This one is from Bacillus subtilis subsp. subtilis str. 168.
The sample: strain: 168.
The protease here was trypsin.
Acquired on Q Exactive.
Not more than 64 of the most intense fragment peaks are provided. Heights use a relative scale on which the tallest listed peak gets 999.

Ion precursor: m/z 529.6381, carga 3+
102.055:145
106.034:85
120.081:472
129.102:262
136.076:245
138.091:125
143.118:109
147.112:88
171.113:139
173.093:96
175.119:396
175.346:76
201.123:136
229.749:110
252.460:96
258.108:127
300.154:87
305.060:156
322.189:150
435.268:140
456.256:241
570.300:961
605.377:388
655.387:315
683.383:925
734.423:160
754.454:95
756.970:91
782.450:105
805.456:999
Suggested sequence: RALDNLVAEGLLFR
P(correct): 0.99
PTMs: none | Molecular formula: C71H119N21O20 | Monoisotopic mass: 1585.8940 Da | Error: -1.0 ppm | Bond coverage: 9 of 13 | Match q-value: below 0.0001 | Species: Bacillus subtilis
Assignments:
* 102.055 = immonium E
* 120.081 = immonium F
* 143.118 = int VA-CO
* 171.113 = int VA
* 175.119 = y1
* 258.108 = int AEG
* 300.154 = int ALD
* 322.189 = y2
* 435.268 = y3
* 456.256 = b4
* 570.300 = b5
* 605.377 = y5
* 655.387 = a6
* 683.383 = b6
* 734.423 = y6
* 754.454 = a7
* 782.450 = b7
* 805.456 = y7